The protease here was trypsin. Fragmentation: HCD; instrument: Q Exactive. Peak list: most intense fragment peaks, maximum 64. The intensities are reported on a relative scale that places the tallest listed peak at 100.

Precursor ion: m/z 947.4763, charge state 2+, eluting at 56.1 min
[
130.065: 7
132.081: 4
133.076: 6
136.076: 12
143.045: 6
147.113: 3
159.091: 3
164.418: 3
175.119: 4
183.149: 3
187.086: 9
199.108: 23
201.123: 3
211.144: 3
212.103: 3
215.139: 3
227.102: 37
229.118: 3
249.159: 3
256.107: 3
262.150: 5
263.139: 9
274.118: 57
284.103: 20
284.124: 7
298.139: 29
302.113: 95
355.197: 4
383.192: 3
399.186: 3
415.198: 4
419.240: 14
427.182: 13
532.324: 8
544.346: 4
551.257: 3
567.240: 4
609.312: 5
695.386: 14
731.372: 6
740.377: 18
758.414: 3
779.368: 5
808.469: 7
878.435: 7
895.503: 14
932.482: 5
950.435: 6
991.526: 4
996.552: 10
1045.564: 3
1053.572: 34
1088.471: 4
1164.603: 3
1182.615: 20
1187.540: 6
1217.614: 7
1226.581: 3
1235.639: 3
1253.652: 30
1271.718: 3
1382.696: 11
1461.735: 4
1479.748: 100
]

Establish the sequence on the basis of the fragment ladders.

Precursor at m/z 947.4763 and 2+, hence neutral mass 1892.938 Da.

Reading from the C-terminal end, the y series starts at water plus a proton (19.018):
y2 263.139: +244.121 = a mass that would fit F + P, or L/I + M
y3 419.240: +156.101 = R
y4 532.324: +113.084 = L/I
y5 695.386: +163.062 = Y
y6 808.469: +113.083 = L/I
y7 895.503: +87.034 = S
y8 996.552: +101.049 = T
y9 1053.572: +57.020 = G
y10 1182.615: +129.043 = E
y11 1253.652: +71.037 = A
y12 1382.696: +129.044 = E
y13 1479.748: +97.052 = P
Mass difference, last y ion to MH+: 414.20 = an unread stretch

b-ion series, N-terminus onward, starting at 1.007 (a proton):
b2 302.113: +301.106 = a mass that would fit D + W
b3 415.198: +113.085 = L/I

Partial sequence: [301.106]LPEAEGTSLYLR[244.121]. Read L as L or I.

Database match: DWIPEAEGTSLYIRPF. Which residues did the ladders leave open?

301.106 = DW (calculated 301.106)
244.121 = PF (calculated 244.121)
Its calculated mass is 1892.931 Da, and the precursor gives 1892.938.

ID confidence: confident, 99%
Annotated peaks: y13 at 1479.748 | b2 at 302.113 | a2 at 274.118 | internal-PE at 227.102 | y9 at 1053.572 | y11 at 1253.652 | internal-PEA at 298.139 | internal-PE-CO at 199.108 | b2-H2O at 284.103 | y10 at 1182.615 | y13++ at 740.377 | y5 at 695.386 | y7 at 895.503 | y3 at 419.240 | internal-PEAE at 427.182 | imm Y at 136.076 | y12 at 1382.696 | y8 at 996.552 | y2 at 263.139 | y4 at 532.324 | y6 at 808.469 | y13-H2O++ at 731.372 | y13-H2O at 1461.735 | b3 at 415.198 | y10-H2O at 1164.603 | internal-SL at 201.123 | y11-H2O at 1235.639 | imm W at 159.091 | internal-IP-CO at 183.149 | internal-IP at 211.144